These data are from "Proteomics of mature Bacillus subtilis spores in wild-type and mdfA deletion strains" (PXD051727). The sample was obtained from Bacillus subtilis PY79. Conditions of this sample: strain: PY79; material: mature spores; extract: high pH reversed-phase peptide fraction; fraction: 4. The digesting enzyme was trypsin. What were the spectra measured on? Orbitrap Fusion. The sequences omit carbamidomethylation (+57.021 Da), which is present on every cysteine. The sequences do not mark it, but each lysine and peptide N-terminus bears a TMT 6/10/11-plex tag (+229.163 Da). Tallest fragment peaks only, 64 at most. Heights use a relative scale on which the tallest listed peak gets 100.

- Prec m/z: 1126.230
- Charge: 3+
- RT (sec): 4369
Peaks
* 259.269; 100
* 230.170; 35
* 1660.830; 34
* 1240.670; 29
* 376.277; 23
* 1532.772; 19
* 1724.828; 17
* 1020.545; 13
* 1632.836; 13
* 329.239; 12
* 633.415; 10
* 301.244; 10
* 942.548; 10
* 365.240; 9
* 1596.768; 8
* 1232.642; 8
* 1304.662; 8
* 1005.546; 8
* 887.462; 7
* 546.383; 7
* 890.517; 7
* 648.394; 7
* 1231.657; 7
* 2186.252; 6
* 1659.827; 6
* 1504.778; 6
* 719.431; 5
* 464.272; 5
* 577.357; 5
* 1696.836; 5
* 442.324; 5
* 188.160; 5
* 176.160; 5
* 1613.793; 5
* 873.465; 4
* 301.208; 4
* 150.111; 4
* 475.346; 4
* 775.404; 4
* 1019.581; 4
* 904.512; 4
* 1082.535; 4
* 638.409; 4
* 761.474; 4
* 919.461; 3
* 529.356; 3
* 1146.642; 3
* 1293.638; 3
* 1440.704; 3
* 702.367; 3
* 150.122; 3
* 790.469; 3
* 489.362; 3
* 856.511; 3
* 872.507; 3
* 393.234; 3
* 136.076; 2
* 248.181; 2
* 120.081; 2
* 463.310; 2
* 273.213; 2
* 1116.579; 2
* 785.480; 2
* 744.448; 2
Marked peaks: {"376.277": "y1", "489.362": "y2", "546.383": "y3", "633.415": "y4", "761.474": "y5", "890.517": "y6", "1005.546": "y7", "1293.638": "y9", "1440.704": "y10", "393.234": "b1", "1304.662": "b6", "1596.768": "b8", "1724.828": "b9", "919.461": "b10^2", "529.356": "y3-NH3", "744.448": "y5-NH3", "872.507": "y6-H2O", "1116.579": "y8-NH3", "1240.670": "b6-CH4SO", "1532.772": "b8-CH4SO", "1660.830": "b9-CH4SO", "365.240": "a1", "1696.836": "a9", "120.081": "imm. F", "136.076": "imm. Y", "230.170": "tag ion"}
What it could be:
1) YM(ox)EKYDYEQLVFCQDEQSGLK	firm, 99%
Monoisotopic mass: 3375.6612 Da; Explained intensity: 46%; Cleavages seen: 14 of 20; From protein: Leucine dehydrogenase (yqiT, P54531); Neutral mass: 3375.668 Da; Residues whose order the peaks leave open: M2-D6, Y7-E8, C13-Q14